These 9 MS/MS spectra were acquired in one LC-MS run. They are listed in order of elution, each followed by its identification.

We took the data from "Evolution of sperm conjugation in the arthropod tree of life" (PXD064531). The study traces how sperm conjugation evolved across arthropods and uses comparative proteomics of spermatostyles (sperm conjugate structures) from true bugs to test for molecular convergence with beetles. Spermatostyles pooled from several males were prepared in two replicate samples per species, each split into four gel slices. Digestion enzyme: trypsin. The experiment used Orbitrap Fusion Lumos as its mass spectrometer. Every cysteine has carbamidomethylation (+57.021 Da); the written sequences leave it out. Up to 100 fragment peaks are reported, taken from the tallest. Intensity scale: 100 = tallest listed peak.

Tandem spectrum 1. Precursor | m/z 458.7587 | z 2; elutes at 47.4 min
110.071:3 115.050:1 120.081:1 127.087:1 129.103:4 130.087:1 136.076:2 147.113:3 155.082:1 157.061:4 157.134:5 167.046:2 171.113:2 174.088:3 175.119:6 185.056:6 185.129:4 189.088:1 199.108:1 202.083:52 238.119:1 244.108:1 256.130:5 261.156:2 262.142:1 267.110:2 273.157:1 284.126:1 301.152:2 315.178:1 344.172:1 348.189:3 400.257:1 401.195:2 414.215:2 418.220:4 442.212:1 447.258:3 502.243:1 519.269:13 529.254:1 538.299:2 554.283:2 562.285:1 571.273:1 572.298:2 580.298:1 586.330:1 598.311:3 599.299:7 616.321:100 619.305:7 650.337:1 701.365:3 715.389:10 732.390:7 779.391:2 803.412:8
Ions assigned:
619.305: y6
732.390: y7
157.134: a2
185.129: b2
129.103: y1-H2O
348.189: y3
447.258: y4
147.113: y1
301.152: y6-H2O^2
261.156: y2
130.087: y1-NH3
562.285: y5
Candidate: IAIGDVSNK (good, 90%)
Elemental formula: C39H69N11O14
Calculated monoisotopic mass: 915.5025 Da
Matched intensity: 13%
Source protein: Fibrous sheath-interacting protein 2 (g.27574, A0A1B6EJS3)
Probably mixed in: SNVPTGWR [z=2] - y1 175.119, b2 202.083, y3 418.220, y4 519.269, y5 616.321, y6 715.389

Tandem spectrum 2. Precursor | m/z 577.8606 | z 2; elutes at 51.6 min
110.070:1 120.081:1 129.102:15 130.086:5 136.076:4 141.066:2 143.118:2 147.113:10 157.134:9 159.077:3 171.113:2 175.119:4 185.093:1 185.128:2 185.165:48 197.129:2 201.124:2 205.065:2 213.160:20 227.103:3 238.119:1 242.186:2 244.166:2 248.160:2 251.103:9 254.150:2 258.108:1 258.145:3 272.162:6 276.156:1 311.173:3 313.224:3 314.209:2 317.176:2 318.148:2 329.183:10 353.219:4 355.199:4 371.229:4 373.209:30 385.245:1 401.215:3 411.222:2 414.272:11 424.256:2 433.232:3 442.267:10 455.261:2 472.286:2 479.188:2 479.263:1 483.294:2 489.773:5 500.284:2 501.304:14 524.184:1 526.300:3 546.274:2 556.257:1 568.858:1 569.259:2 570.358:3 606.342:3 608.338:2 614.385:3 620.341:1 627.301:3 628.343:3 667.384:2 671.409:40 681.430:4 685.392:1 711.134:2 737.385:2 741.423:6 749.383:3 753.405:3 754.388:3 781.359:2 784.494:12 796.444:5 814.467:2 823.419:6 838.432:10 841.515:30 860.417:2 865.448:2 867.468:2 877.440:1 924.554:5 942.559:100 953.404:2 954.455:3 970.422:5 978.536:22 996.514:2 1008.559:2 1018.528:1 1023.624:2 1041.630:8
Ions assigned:
942.559: y9
185.165: a2
671.409: y6
373.209: y3
841.515: y8
213.160: b2
129.102: y1-H2O
501.304: y4
784.494: y7
329.183: internal TGIG
147.113: y1
1041.630: y10
272.162: internal TGI
924.554: y9-H2O
130.086: y1-NH3
371.229: b4
355.199: y3-H2O
353.219: b4-H2O
614.385: y5
227.103: internal PE
258.145: y2-H2O
159.077: internal TG
143.118: internal GI-CO
314.209: b3
1023.624: y10-H2O
483.294: y4-H2O
201.124: internal VT
141.066: internal TG-H2O
171.113: internal GI
242.186: internal IK
254.150: internal TGI-H2O
276.156: y2
568.858: parent-H2O^2
Candidate: LVTGIGIKPEK (firm, 99%)
Elemental formula: C53H95N13O15
Calculated monoisotopic mass: 1153.7071 Da
Matched intensity: 65%
Source protein: Uncharacterized protein (g.33660, A0A1B6GWR2)

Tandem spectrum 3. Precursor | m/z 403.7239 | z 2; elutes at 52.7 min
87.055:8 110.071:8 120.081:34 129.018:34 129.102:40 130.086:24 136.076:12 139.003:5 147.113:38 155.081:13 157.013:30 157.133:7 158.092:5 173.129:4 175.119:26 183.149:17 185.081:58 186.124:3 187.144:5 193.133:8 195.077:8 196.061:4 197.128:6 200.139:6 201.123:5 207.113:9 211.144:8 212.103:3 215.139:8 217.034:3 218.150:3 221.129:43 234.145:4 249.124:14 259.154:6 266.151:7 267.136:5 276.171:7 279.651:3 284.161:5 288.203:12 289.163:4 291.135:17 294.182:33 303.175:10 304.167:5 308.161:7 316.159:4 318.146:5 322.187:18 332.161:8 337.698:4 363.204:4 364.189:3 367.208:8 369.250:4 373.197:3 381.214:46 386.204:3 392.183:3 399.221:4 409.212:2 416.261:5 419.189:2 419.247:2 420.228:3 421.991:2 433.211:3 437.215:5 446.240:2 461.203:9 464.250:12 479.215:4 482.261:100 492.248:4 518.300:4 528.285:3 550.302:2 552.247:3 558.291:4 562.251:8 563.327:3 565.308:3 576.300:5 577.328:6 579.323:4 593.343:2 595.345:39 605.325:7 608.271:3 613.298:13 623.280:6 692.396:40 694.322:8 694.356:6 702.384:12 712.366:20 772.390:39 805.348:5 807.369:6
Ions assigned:
482.261: y4
381.214: y3
692.396: y6
129.102: y1-H2O
595.345: y5
147.113: y1
120.081: imm. F
294.182: y2
130.086: y1-NH3
464.250: y4-H2O
87.055: a1
195.077: b2-NH3
276.171: y2-H2O
308.161: b3-NH3
337.698: y6-H2O^2
363.204: y3-H2O
399.221: internal PLTS
364.189: y3-NH3
212.103: b2
409.212: b4-NH3
Candidate: NPLTSFK (firm, 99%)
Elemental formula: C37H59N9O11
Calculated monoisotopic mass: 805.4334 Da
Matched intensity: 40%
Source protein: Kinesin motor domain-containing protein (g.34699, A0A1B6G7M4)

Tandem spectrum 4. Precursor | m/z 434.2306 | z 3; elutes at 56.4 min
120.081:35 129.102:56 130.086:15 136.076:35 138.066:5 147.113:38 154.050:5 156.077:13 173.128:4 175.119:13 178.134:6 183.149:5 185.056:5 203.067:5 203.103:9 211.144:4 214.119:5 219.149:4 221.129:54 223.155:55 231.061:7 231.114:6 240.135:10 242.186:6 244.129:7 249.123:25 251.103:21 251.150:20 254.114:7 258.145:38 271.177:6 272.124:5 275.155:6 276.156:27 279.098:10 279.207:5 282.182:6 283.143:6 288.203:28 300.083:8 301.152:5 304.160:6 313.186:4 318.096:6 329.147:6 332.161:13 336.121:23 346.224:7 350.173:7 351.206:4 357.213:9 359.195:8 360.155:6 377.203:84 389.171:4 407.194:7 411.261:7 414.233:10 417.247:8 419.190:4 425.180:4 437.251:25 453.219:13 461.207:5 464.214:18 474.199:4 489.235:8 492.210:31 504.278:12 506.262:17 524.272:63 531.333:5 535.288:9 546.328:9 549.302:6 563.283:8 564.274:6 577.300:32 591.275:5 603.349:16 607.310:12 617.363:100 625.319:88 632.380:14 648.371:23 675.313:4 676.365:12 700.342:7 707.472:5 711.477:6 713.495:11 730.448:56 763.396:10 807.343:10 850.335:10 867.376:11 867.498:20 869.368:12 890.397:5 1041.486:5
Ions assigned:
625.319: y5
377.203: y3
524.272: y4
129.102: y1-H2O
147.113: y1
258.145: y2-H2O
136.076: imm. Y
120.081: imm. F
577.300: b5
276.156: y2
648.371: a6
336.121: internal DYG
464.214: internal KDYG
506.262: y4-H2O
130.086: y1-NH3
332.161: internal TFT-H2O
676.365: b6
607.310: y5-H2O
763.396: y7-H2O
357.213: b3
359.195: y3-H2O
407.194: internal KDY
350.173: internal TFT
242.186: b2
549.302: a5
304.160: y5-H2O^2
1041.486: y9-H2O
Candidate: LKDYGVTFTEK (firm, 99%)
Elemental formula: C60H93N13O19
Calculated monoisotopic mass: 1299.6711 Da
Matched intensity: 44%
Source protein: Uncharacterized protein (g.21870, A0A1B6G7T5)

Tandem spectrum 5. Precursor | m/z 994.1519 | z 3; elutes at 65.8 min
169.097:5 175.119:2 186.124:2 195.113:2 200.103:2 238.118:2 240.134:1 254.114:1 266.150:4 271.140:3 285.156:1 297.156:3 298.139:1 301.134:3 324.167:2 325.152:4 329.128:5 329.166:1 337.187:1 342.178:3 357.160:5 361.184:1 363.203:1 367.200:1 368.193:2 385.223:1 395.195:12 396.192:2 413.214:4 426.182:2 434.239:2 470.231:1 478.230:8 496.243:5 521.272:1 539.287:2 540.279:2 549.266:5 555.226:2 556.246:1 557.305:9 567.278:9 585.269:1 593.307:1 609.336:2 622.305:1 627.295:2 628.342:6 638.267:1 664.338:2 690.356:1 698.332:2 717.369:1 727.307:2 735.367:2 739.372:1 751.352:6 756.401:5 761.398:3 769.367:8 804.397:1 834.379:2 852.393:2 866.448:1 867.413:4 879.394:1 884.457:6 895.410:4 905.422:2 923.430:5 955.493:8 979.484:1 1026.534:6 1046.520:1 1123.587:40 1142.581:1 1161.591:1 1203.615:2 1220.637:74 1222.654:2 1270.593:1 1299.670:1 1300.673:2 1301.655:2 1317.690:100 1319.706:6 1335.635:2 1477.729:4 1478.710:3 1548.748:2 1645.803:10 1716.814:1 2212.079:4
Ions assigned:
1317.690: y13
1220.637: y12
1123.587: y11
395.195: internal PPAE
1645.803: y16
567.278: internal PPAETA
557.305: y5
955.493: y9
769.367: b8
1026.534: y10
628.342: y6
884.457: y8
751.352: b8-H2O
756.401: y7
329.128: internal PAC
357.160: internal PVC
169.097: internal AP
496.243: internal PPAET
2212.079: y22
325.152: b4-NH3
266.150: internal PPA
1477.729: y14
413.214: b5
342.178: b4
271.140: b3
297.156: internal QAP
1300.673: y13-NH3
1203.615: y12-NH3
1548.748: y15
195.113: internal PP
540.279: y5-NH3
539.287: y5-H2O
426.182: internal CPPA
368.193: internal PAAQ
175.119: y1
1335.635: b14
434.239: internal PPPAA
396.192: b5-NH3
200.103: b2
609.336: b7
324.167: b4-H2O
1299.670: y13-H2O
363.203: internal PPPA
361.184: y3
240.134: internal AAP
866.448: y8-H2O
337.187: internal PPAA
285.156: internal AAAA
593.307: internal PPAAQQ
298.139: internal PAE
739.372: y14^2
622.305: internal PVCPPA
254.114: b3-NH3
Candidate: QAAAAPVCPPAETAPACPPPAAQQAPVGER (firm, 99%)
Elemental formula: C127H202N38O41S2
Calculated monoisotopic mass: 2979.4331 Da
Matched intensity: 82%
Source protein: Uncharacterized protein (g.33576, A0A1B6GL70)

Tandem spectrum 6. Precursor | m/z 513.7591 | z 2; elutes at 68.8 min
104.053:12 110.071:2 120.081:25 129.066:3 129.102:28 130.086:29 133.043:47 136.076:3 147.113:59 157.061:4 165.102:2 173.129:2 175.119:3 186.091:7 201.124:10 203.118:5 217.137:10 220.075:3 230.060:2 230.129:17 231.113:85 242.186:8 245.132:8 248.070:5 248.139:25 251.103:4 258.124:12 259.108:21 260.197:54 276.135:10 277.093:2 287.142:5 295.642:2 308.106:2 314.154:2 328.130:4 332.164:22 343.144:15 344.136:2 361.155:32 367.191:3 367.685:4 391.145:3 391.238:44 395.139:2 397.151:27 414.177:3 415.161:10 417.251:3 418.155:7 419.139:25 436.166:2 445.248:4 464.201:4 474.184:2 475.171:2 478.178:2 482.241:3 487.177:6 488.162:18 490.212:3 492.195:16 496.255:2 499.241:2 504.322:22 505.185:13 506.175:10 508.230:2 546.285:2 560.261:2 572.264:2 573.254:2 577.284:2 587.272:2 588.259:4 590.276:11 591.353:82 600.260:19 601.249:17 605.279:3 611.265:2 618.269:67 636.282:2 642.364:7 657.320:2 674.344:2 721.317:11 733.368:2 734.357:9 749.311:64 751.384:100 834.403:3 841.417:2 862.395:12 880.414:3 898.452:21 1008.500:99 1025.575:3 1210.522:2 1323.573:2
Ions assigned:
751.384: y6
591.353: y5
618.269: b5-H2O
749.311: b6-H2O
147.113: y1
260.197: y2
133.043: imm. C(cam)
391.238: y3
361.155: internal CSL
130.086: y1-NH3
129.102: y1-H2O
120.081: imm. F
248.139: a2
419.139: b3-NH3
504.322: y4
332.164: internal SLM
898.452: y7
259.108: b2-NH3
492.195: internal CSLM
343.144: internal CSL-H2O
505.185: b4-H2O
862.395: b7-H2O
104.053: imm. M
258.124: b2-H2O
201.124: internal SL
506.175: b4-NH3
217.137: internal LM-CO
276.135: b2
734.357: y6-NH3
245.132: internal LM
242.186: y2-H2O
418.155: b3-H2O
248.070: internal CS
445.248: internal SLML
367.685: y6-NH3^2
220.075: internal CS-CO
367.191: y6-H2O^2
880.414: b7
733.368: y6-H2O
173.129: internal SL-CO
308.106: internal FC
314.154: internal SLM-H2O
230.060: internal CS-H2O
636.282: b5
395.139: internal FCS
436.166: b3
Candidate: QFCSLMLK (firm, 99%)
Elemental formula: C45H75N11O12S2
Calculated monoisotopic mass: 1025.5038 Da
Matched intensity: 68%

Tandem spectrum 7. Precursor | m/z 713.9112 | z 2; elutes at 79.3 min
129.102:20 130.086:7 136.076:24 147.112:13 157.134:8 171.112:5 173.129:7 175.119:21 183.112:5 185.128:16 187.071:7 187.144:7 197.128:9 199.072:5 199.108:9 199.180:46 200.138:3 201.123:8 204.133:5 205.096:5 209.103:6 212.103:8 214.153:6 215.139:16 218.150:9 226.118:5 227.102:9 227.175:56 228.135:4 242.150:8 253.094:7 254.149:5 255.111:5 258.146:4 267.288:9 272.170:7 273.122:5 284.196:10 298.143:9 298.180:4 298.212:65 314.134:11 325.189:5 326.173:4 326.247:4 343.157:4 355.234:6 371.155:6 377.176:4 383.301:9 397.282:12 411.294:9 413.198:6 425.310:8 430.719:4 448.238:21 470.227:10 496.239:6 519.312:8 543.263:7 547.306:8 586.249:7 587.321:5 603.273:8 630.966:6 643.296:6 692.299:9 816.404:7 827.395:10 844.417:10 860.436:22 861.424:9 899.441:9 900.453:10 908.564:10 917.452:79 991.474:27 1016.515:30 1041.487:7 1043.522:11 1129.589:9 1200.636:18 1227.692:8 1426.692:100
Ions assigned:
917.452: y9
298.212: b3
227.175: b2
199.180: a2
1016.515: y10
860.436: y8
448.238: y4
129.102: y1-H2O
1200.636: y12
147.112: y1
397.282: internal IALV
314.134: internal PTD
284.196: internal ALV
1129.589: y11
411.294: b4
899.441: y9-H2O
218.150: y2
383.301: a4
547.306: y5
201.123: y2-NH3
130.086: y1-NH3
413.198: internal PTDV
371.155: internal GPTD
254.149: internal VGP
430.719: y8^2
200.138: y2-H2O
Candidate: LIALVGPTDVTEAK (firm, 99%)
Elemental formula: C64H111N15O21
Calculated monoisotopic mass: 1425.8079 Da
Matched intensity: 47%
Source protein: DM10 domain-containing protein (g.26667, A0A1B6FBE1)

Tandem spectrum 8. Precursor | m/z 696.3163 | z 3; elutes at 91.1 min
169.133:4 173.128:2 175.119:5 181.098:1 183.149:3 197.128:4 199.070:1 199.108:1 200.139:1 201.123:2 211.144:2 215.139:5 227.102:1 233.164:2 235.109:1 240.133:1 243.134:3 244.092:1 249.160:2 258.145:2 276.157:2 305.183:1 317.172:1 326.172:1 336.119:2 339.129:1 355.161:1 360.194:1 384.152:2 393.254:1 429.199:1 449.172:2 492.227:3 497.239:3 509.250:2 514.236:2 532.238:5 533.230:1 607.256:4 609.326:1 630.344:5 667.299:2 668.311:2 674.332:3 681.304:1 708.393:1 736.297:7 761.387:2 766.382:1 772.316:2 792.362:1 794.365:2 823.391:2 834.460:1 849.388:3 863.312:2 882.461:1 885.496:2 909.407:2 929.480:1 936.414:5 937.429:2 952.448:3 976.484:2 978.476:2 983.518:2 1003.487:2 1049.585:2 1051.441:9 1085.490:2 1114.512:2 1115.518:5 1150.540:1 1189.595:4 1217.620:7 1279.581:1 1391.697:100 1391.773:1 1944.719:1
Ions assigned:
1051.441: y9
736.297: y6
215.139: a2
936.414: y8
607.256: y5
849.388: y7
492.227: y4
243.134: b2
937.429: b8
258.145: y2-H2O
276.157: y2
Candidate: ELPVYGDYVDSLEDSEEK (firm, 99%)
Elemental formula: C91H135N19O37
Calculated monoisotopic mass: 2085.9266 Da
Matched intensity: 16%
Source protein: Uncharacterized protein (g.24719, A0A1B6F3W6)

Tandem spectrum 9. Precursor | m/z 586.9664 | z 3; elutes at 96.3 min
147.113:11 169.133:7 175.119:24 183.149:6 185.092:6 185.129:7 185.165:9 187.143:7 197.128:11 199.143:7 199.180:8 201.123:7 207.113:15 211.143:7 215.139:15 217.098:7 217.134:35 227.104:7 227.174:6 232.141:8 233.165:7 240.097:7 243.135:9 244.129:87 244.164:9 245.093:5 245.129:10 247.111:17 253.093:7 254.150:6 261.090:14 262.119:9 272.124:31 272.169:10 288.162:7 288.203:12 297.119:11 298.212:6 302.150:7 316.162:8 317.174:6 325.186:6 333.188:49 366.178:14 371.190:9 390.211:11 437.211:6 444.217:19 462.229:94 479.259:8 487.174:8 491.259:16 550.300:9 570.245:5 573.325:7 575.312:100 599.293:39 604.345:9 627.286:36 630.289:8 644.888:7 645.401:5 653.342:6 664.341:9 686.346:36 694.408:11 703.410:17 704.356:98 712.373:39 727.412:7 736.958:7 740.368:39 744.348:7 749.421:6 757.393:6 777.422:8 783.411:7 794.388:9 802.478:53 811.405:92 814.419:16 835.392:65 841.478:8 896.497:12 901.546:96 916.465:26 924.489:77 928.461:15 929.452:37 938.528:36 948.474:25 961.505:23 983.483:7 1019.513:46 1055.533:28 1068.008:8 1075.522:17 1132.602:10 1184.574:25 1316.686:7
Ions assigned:
575.312: y5
704.356: y6
462.229: y4
811.405: b7
924.489: b8
835.392: y7
333.188: y3
1019.513: y9
740.368: b6
712.373: a6
599.293: a5
627.286: b5
686.346: y6-H2O
1055.533: b9
1184.574: b10
948.474: y8
175.119: y1
444.217: y4-H2O
215.139: internal EI-CO
261.090: internal ME
366.178: internal LDH
896.497: a8
1132.602: y10
245.129: internal LM
794.388: b7-NH3
243.135: internal EI
262.119: b2
232.141: y2
316.162: y3-NH3
479.259: internal LDHI
288.162: y5^2
783.411: a7
253.093: internal DH
185.129: internal IA
298.212: internal IAL
437.211: internal DHIA
245.093: b2-NH3
Candidate: FNLDHIALMEIETGR (firm, 99%)
Elemental formula: C77H123N21O24S
Calculated monoisotopic mass: 1757.8771 Da
Matched intensity: 55%